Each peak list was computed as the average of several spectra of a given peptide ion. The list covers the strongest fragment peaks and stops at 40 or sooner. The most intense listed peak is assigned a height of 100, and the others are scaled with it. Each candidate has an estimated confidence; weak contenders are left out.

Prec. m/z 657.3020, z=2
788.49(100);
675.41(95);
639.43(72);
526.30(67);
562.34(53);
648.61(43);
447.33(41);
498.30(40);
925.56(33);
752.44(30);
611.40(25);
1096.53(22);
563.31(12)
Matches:
1) DGDTHLLDDNAK, 0.99
PTMs: none
Elemental formula: C53H84N16O23
Monoisotopic mass: 1312.5895 Da
Intensity explained: 100%
Cleavages seen: 6 of 11
Annotation: [(788.49, "y7"), (675.41, "y6"), (639.43, "b6"), (526.30, "b5"), (562.34, "y5"), (648.61, "p-H2O 2+"), (447.33, "y4"), (498.30, "a5"), (925.56, "y8"), (752.44, "b7"), (611.40, "a6"), (1096.53, "b10"), (563.31, "y5 isotope")]

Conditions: The sample was taken from Zea mays. Fragmented by HCD. Expect fragment mass errors of up to 0.5 m/z.